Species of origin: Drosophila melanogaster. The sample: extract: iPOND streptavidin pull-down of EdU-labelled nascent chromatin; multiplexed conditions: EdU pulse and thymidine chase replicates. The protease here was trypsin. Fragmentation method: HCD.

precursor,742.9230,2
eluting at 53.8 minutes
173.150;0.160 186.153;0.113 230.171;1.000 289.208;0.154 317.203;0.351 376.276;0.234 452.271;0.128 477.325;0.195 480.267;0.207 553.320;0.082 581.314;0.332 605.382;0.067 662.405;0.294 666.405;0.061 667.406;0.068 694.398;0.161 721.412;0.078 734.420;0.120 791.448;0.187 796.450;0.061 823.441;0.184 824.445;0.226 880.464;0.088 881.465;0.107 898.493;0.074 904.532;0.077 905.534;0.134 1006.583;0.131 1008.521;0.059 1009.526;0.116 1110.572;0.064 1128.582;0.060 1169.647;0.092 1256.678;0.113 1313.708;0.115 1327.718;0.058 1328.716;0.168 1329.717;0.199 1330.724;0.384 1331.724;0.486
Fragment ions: 376.276 y1 +K(+229.16); 477.325 y2 +T; 605.382 y3 +Q; 662.405 y4 +G; 791.448 y5 +E; 904.532 y6 +L; 317.203 b1 +(+229.16)-S; 480.267 b2 +Y; 581.314 b3 +T; 694.398 b4 +L; 823.441 b5 +E; 880.464 b6 +G; 1008.521 b7 +Q; 289.208 a1; 452.271 a2; 553.320 a3; 666.405 a4; 230.171 intact tag
Peptide: (+229.16)-SYTLEGQTK(+229.16) (confidence 0.99)
PTMs: a TMT 6/10/11-plex tag on the N-terminus and a TMT 6/10/11-plex tag on K9
Monoisotopic mass: 1483.8288 Da
Mass error: +1.8 ppm
Backbone bonds with an ion: 8 of 8
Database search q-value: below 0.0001
Taxon: Drosophila melanogaster
Measured neutral mass: 1483.831 Da